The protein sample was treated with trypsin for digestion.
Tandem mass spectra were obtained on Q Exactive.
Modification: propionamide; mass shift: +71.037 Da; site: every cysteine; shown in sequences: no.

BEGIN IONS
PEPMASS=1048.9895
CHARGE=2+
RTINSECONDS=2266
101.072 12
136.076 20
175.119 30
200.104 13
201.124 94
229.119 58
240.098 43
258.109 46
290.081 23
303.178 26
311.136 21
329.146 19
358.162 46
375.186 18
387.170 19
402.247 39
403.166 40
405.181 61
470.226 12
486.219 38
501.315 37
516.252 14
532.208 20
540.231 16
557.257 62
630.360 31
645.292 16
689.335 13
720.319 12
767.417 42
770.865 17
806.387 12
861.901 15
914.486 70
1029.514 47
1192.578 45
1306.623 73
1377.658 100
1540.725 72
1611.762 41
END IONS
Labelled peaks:
imm Q	101.072
imm Y	136.076
y1	175.119
internal QA	200.104
a2	201.124
b2	229.119
internal EQ-H2O	240.098
internal EQ	258.109
y2	303.178
internal EQA-H2O	311.136
internal EQA	329.146
b3	358.162
y3	402.247
b4	486.219
y4	501.315
b5-NH3	540.231
b5	557.257
y5	630.360
y11²⁺	689.335
b6	720.319
y6	767.417
y12²⁺	770.865
y13²⁺	806.387
y14-NH3²⁺	861.901
y7	914.486
y8	1029.514
y9	1192.578
y10	1306.623
y11	1377.658
y12	1540.725
y13	1611.762
Possible peptides:
  DIEQAYANYDFHEVVQR [99%]
Modifications: none
Chemical formula: C93H133N25O31
Monoisotopic mass: 2095.9599 Da
Precursor error: +2.2 ppm
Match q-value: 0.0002